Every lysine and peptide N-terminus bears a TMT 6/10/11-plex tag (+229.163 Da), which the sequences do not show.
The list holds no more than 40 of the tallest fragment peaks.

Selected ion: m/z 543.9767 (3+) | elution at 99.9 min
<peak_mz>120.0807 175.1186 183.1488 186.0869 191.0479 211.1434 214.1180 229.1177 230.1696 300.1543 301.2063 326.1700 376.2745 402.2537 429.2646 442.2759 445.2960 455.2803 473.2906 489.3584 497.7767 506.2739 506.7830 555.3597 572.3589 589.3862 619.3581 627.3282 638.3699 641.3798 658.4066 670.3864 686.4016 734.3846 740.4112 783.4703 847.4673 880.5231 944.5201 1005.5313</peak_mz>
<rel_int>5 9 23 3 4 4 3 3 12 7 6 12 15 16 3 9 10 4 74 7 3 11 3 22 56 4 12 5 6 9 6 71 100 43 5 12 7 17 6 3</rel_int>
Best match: ATAVNPIDLAM[+15.9949]LR (near certain, 99%)
Precursor error: -2.4 ppm
Explained intensity: 88%
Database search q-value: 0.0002
Species: Drosophila melanogaster
Order taken from the database: A10-L12
Ions assigned:
m/z 175.1186: y1
m/z 506.2739: y4
m/z 619.3581: y5
m/z 734.3846: y6
m/z 847.4673: y7
m/z 944.5201: y8
m/z 301.2063: b1
m/z 402.2537: b2
m/z 473.2906: b3
m/z 572.3589: b4
m/z 686.4016: b5
m/z 442.2759: y4-64
m/z 555.3597: y5-64
m/z 670.3864: y6-64
m/z 783.4703: y7-64
m/z 880.5231: y8-64
m/z 455.2803: b3-18
m/z 445.2960: a3
m/z 658.4066: a5
m/z 183.1488: internal PI-28
m/z 211.1434: internal PI
m/z 214.1180: internal VN
m/z 229.1177: internal ID
m/z 300.1543: internal DLA
m/z 326.1700: internal PID
m/z 230.1696: whole tag

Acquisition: The sample originates from Drosophila melanogaster. Sample conditions: run type: fraction series; strain: w1118; material: thorax (skeletal muscle), male; mixed conditions: age 1 week and 8 weeks; fraction: 1. The protease used was trypsin. Peptides were fragmented with HCD and the spectra were recorded on Orbitrap Fusion.